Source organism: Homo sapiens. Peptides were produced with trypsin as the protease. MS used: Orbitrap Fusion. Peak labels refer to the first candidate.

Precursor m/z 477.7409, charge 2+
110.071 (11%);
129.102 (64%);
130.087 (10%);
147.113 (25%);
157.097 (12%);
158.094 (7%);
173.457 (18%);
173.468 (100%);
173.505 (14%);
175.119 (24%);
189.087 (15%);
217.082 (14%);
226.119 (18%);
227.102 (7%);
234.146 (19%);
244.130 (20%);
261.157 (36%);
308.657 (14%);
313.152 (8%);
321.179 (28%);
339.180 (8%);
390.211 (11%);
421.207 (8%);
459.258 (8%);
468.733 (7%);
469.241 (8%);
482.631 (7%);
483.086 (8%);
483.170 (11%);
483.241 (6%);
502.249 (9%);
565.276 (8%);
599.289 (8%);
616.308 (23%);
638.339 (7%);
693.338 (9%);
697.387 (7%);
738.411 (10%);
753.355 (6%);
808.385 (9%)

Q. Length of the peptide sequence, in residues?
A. Peptide length = 9 residues.

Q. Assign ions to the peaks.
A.
y1 +R	175.119
y4 +GAS	390.211
y6 +PE	616.308
y6++	308.657
b3 +(pyro)-QAR	339.180
b5 +PE	565.276
b7 +GA	693.338
y1-NH3	158.094
y6-NH3	599.289
p-H2O++	468.733

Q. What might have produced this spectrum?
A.
1. (pyro)-QARPEGASR 0.95